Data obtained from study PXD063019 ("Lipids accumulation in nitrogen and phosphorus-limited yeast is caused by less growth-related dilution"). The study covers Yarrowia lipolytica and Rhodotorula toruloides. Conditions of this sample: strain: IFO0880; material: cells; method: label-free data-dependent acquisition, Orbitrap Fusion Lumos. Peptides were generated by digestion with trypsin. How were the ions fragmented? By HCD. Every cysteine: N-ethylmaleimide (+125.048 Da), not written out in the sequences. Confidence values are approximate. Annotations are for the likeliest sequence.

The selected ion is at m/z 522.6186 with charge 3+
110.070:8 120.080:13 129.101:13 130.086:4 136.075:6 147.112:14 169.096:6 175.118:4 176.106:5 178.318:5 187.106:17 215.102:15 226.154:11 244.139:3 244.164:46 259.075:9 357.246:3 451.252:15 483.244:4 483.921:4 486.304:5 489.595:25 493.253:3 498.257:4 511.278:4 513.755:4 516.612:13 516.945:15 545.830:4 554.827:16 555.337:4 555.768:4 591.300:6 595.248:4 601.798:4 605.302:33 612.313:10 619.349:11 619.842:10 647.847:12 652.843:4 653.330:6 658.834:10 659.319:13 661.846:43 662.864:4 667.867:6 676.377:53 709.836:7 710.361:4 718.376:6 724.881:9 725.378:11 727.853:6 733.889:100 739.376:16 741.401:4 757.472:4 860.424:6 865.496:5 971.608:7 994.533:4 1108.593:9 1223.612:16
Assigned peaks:
147.112,y1
244.164,y2
357.246,y3
757.472,y6
971.608,y8
486.304,y8 2+
554.827,y9 2+
619.349,y10 2+
676.377,y11 2+
451.252,y11 3+
733.889,y12 2+
489.595,y12 3+
215.102,b2
595.248,b5
483.244,b8 2+
605.302,b10 2+
661.846,b11 2+
710.361,b12 2+
129.101,y1-H2O
130.086,y1-NH3
226.154,y2-H2O
545.830,y9-H2O 2+
667.867,y11-NH3 2+
724.881,y12-H2O 2+
725.378,y12-NH3 2+
652.843,b11-H2O 2+
653.330,b11-NH3 2+
187.106,a2
516.612,parent-H2O 3+
516.945,parent-NH3 3+
110.070,Imm-H
120.080,Imm-F
Sequences that fit:
* VDNEHTIRPFIPK 99%
PTMs: none
Error: -1.4 ppm
Intensity explained: 72%
Bond coverage: 10 of 12
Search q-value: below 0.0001
Neutral mass: 1564.834 Da
Residues whose order the peaks leave open: T6-I7, P9-F10